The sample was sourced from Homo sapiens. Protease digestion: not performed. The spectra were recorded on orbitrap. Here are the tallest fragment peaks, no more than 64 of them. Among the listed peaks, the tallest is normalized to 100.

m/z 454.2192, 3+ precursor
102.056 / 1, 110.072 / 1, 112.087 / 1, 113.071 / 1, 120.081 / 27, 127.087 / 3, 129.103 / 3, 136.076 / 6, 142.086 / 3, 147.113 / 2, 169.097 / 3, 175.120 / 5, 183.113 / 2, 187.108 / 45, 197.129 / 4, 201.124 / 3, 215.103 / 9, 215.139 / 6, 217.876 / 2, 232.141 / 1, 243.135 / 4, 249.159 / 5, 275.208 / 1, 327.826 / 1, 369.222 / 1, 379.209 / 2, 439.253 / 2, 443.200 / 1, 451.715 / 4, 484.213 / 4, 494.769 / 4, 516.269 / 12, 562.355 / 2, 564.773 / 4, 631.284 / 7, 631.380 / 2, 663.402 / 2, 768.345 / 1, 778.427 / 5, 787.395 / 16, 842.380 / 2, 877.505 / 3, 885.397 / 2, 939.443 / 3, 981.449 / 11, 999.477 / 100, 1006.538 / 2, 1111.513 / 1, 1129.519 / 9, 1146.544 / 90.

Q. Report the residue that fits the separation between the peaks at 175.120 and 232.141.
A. Measured gap 57.021 versus residue mass 57.021: a match to glycine (G).

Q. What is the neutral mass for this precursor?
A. Neutral mass: 1359.636 Da; formula: (m/z − 1.00728) × 3.

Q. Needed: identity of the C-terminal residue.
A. The residue is arginine (R).

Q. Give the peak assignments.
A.
110.072 → immonium H
112.087 → immonium R-NH3
120.081 → immonium F
175.120 → y1
187.108 → a2
215.103 → b2
232.141 → y2
379.209 → y3
443.200 → y7-NH3++
451.715 → y7++
484.213 → int. PDRD
516.269 → y4
564.773 → y9-H2O++
768.345 → int. PDRDHF
787.395 → y6
885.397 → y7-NH3
999.477 → y8
1146.544 → y9

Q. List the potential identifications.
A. DVFPDRDHFGR - 99%

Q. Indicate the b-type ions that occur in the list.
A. b2.